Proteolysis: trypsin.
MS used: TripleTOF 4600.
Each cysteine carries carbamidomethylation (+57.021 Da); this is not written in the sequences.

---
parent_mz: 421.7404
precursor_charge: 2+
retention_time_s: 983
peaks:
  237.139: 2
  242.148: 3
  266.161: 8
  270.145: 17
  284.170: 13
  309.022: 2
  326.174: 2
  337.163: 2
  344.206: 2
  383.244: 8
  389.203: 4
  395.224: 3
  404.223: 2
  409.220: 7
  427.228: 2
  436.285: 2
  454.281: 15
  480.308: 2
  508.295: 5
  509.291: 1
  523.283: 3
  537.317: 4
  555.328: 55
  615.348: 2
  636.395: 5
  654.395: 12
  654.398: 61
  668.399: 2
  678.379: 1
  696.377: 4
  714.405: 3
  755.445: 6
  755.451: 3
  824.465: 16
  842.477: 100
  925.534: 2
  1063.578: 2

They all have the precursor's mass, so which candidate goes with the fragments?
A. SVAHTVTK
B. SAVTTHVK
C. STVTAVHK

Final answer: C, STVTAVHK. Matched b and y ions: 2 for A, 3 for B and 8 for C.

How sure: 99%
Peaks accounted for: 284.170 y2 | 383.244 y3 | 454.281 y4 | 555.328 y5 | 654.395 y6 | 755.445 y7 | 389.203 b4 | 696.377 b7 | 266.161 y2-H2O | 537.317 y5-H2O | 636.395 y6-H2O | 270.145 b3-H2O | 842.477 parent | 409.220 internal TAVH